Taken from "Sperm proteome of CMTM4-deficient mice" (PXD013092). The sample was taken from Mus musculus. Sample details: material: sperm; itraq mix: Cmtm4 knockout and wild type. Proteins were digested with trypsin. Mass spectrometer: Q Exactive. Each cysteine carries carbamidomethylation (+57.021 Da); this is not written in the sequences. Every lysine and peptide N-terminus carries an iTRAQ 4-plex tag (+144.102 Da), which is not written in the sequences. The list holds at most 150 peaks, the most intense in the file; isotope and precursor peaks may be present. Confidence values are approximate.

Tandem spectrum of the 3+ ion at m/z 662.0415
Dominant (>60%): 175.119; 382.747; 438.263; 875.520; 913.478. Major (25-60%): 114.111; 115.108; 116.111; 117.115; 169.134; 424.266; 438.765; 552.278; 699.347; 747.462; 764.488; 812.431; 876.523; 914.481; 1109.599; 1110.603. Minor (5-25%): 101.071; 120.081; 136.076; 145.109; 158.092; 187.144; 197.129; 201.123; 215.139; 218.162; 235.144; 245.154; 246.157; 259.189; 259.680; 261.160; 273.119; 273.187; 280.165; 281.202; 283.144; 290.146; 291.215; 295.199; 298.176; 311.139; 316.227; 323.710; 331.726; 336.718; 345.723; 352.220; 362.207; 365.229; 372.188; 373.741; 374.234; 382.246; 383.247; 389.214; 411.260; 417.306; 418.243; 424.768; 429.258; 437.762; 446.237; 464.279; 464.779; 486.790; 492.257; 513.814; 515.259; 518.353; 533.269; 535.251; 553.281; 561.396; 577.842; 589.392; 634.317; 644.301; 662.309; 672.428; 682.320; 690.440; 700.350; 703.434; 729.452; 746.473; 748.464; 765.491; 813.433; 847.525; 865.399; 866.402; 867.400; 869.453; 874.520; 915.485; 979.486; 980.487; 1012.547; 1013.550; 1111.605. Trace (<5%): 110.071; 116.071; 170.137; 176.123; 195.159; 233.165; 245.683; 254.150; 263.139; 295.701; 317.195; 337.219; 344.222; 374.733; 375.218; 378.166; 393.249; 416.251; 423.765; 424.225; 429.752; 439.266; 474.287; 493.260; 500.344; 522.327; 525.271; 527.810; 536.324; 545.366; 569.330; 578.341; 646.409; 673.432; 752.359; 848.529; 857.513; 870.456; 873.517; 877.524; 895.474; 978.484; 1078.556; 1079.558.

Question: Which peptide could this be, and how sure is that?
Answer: KTATGQPVTLFYVDR
Reliability: firm

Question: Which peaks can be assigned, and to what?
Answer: 913.48 [y7]; 438.26 [b6++]; 875.52 [b6]; 175.12 [y1]; 699.35 [y5]; 169.13 [internal-PV-CO]; 1109.60 [y9]; 117.12 [reporter]; 914.48 [y7 isotope]; 116.11 [reporter]; 812.43 [y6]; 115.11 [reporter]; 876.52 [b6 isotope]; 114.11 [reporter]; 438.77 [b6++ isotope]; 552.28 [y4]; 747.46 [b5]; 1110.60 [y9 isotope]; 1012.55 [y8]; 197.13 [internal-PV]; 700.35 [y5 isotope]; 280.17 [internal-PVT-H2O]; 847.53 [a6]; 298.18 [internal-PVT]; 187.14 [internal-TL-CO]; 374.23 [b5++]; 295.20 [b3++]; 336.72 [b4-H2O++]; 672.43 [b4-H2O]; 813.43 [y6 isotope]; 589.39 [b3]; 311.14 [internal-FY]; 362.21 [internal-TLF]; 215.14 [internal-TL]; 345.72 [b4++]; 273.12 [y2-NH3]; 120.08 [imm(F)]; 389.21 [y3]; 136.08 [imm(Y)]; 283.14 [internal-FY-CO]; 1013.55 [y8 isotope]; 729.45 [b5-H2O]; 145.11 [tag ion]; 101.07 [imm(Q)]; 365.23 [b5-H2O++]; 915.49 [y7 2nd isotope]; 372.19 [y3-NH3]; 158.09 [y1-NH3]; 518.35 [b2]; 417.31 [b1]; 553.28 [y4 isotope]; 690.44 [b4]; 748.46 [b5 isotope]; 535.25 [y4-NH3]; 261.16 [internal-LF]; 259.68 [b2++]; 561.40 [a3]; 486.79 [b7++]; 290.15 [y2]; 577.84 [b9-H2O++]; 1111.61 [y9 2nd isotope]; 429.26 [b6-H2O++]; 235.14 [internal-YV-CO]; 201.12 [internal-VT]; 682.32 [y5-NH3]; 411.26 [internal-PVTL]; 857.51 [b6-H2O]; 500.34 [b2-H2O]; 374.73 [b5++ isotope]; 233.17 [internal-LF-CO]; 848.53 [a6 isotope]; 525.27 [internal-TLFY]; 176.12 [y1 isotope]; 877.52 [b6 2nd isotope]; 578.34 [b9-H2O++ isotope]; 170.14 [internal-PV-CO isotope]; 429.75 [b6-NH3++]; 536.32 [b8++]; 439.27 [b6++ 2nd isotope]; 673.43 [b4-H2O isotope]; 424.23 [internal-LFY]; 378.17 [internal-YVD]; 895.47 [y7-H2O]; 263.14 [internal-YV]; 337.22 [b4-H2O++ isotope]; 527.81 [b8-NH3++]; 295.70 [b3++ isotope]

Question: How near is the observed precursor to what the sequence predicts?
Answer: Theoretical m/z 662.0417; mass error -0.3 ppm.

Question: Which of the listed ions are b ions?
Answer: b1, b2, b3, b4, b5, b6, b7 and b8.

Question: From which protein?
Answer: Hyaluronidase PH-20 (Spam1, P48794), residues 81 to 95.